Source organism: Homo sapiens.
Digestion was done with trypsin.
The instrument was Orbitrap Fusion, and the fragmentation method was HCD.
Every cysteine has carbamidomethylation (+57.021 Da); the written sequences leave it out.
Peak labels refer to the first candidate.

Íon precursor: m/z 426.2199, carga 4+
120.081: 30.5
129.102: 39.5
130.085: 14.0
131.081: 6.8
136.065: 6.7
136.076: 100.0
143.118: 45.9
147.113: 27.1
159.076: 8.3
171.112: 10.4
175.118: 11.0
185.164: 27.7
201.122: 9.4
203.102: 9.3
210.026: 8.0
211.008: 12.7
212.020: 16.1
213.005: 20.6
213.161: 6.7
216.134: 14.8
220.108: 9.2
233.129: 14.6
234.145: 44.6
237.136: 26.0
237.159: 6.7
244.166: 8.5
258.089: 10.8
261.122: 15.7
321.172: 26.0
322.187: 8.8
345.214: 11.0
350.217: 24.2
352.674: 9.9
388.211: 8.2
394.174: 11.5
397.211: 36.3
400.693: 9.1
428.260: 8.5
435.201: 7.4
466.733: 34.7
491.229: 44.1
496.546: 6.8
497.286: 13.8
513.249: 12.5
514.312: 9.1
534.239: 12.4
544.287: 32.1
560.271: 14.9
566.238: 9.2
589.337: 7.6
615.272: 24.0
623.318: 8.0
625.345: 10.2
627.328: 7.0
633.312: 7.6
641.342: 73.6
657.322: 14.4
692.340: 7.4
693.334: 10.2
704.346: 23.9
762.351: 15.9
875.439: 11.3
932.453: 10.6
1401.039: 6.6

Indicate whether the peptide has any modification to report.
Modifications to report: none.

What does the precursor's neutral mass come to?
1700.850 Da, which is the difference m/z − 1.00728 multiplied by 4.

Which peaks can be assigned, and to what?
147.11 is y1 +K, 234.15 is y2 +S, 397.21 is y3 +Y, 560.27 is y4 +Y, 657.32 is y5 +P, 171.11 is b2 +GL, 704.35 is b7, 352.67 is b7++, 932.45 is b9 +VE, 466.73 is b9++, 129.10 is y1-H2O, 130.09 is y1-NH3, 216.13 is y2-H2O, 143.12 is a2, 136.08 is immonium Y

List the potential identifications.
GLSAHTHVELPYYSK - 99%